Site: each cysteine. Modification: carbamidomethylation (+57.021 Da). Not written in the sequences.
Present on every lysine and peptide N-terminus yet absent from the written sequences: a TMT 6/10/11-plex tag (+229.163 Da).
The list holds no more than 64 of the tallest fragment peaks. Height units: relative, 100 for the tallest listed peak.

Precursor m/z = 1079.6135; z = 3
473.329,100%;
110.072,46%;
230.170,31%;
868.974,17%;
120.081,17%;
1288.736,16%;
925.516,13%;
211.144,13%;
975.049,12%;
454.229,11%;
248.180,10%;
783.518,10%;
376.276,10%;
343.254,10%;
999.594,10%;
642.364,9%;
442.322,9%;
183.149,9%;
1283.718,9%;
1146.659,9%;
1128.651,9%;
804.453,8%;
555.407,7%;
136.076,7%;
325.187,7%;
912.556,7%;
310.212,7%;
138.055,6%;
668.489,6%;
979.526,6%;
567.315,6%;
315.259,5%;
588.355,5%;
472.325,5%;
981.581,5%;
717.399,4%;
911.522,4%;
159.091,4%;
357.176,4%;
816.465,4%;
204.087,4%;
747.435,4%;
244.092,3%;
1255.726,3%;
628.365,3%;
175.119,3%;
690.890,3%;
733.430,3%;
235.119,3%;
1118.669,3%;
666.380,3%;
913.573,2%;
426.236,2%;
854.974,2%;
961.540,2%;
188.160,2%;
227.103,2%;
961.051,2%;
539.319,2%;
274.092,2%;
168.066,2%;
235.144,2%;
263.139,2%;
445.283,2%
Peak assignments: 376.28 = y1 +K; 473.33 = y2 +P; 588.36 = y3 +D; 717.40 = y4 +E; 816.47 = y5 +V; 979.53 = y6 +Y; 1288.74 = y9 +PLV; 343.25 = b1 +I; 442.32 = b2 +V; 555.41 = b3 +L; 668.49 = b4 +L; 783.52 = b5 +D; 912.56 = b6 +E; 999.59 = b7 +S; 1146.66 = b8 +F; 1283.72 = b9 +H; 642.36 = b9(2+); 690.89 = b10(2+) +P; 747.44 = b11(2+) +L; 804.45 = b12(2+) +N; 868.97 = b13(2+) +E; 925.52 = b14(2+) +L; 975.05 = b15(2+) +V; 981.58 = b7-H2O; 1128.65 = b8-H2O; 315.26 = a1; 1118.67 = a8; 1255.73 = a9; 183.15 = internal PL-CO; 211.14 = internal PL; 235.12 = internal HP; 235.14 = internal VY-CO; 244.09 = internal NE; 263.14 = internal VY; 310.21 = internal LVP; 325.19 = internal PLN; 357.18 = internal LNE; 454.23 = internal PLNE; 567.32 = internal PLNEL; 666.38 = internal PLNELV; 110.07 = imm H; 120.08 = imm F; 136.08 = imm Y; 230.17 = cleaved tag
Ranked matches:
  IVLLDESFHPLNELVPLVYVEDPK - confident
Mods: only the fixed ones; Chemical formula: C147[13C]8H244N30[15N]2O42; Theoretical neutral mass: 3235.8150 Da; Error: +1.1 ppm; Explained intensity: 88%; Cleavages seen: 21 of 23; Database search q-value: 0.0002; From protein: Alpha-2-macroglobulin (A2M, Q7SIH1)

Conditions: Species sampled: Bos taurus. The sample: material: serum. The sample was digested using trypsin. Measurements were performed with Q Exactive as the instrument.